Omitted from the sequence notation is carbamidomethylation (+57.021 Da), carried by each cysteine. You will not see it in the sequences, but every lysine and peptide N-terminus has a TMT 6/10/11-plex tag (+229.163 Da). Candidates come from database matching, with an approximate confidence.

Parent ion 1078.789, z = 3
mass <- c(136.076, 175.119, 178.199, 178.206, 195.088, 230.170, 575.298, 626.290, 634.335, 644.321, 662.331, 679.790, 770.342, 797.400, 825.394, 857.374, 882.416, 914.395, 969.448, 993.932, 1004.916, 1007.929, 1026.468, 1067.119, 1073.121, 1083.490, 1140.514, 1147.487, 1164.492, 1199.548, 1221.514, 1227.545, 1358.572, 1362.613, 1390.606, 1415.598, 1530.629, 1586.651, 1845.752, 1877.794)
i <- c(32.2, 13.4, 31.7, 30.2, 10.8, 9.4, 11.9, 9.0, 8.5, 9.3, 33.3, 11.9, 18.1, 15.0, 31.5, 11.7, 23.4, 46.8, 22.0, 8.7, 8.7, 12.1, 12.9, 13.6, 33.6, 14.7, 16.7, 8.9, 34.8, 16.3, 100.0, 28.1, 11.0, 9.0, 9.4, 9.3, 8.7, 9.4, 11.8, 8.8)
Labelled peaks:
y1 +R: 175.119
y6: 626.290
y8 +GS: 770.342
y9 +S: 857.374
y10 +G: 914.395
y12 +SY: 1164.492
y13 +G: 1221.514
y14 +H: 1358.572
y14^2: 679.790
y15 +G: 1415.598
y18 +GGG: 1586.651
b5: 575.298
b6 +S: 662.331
b7 +Y: 825.394
b8 +G: 882.416
b9 +S: 969.448
b10 +G: 1026.468
b11 +G: 1083.490
b12 +G: 1140.514
b13 +S: 1227.545
b14 +Y: 1390.606
b35^2: 1530.629
b6-H2O: 644.321
a6: 634.335
a7: 797.400
a13: 1199.548
a14: 1362.613
precursor-NH3^3: 1073.121
int GH: 195.088
imm(Y): 136.076
tag ion: 230.170
ID: GSGGSSYGSGGGSYGSGGGGGGHGSYGSGSSSGGYR
Certainty: 99%
Modifications: only the fixed ones
Chemical formula: C127[13C]4H189N42[15N]O54
Calculated monoisotopic mass: 3233.3470 Da
Matched intensity: 82%
Backbone bonds with an ion: 20 of 35
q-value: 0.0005
Organism: Homo sapiens
Peptide ends: one end was not made by the enzyme
Stretches of unproven order: G1-S5, G15-G18, S25-Y26, G29-S30, S31-Y35

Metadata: Organism: Mus musculus. The sample: run type: fraction series; material: liver; genotype: Hlcs floxed; time: 24 h fasted; tmt mix: eGFP-injected control and iCre-injected Hlcs liver knockout; fraction: 6. The proteins had been digested by trypsin. Mass spectrometer: Orbitrap Fusion Lumos. Fragmentation method: HCD.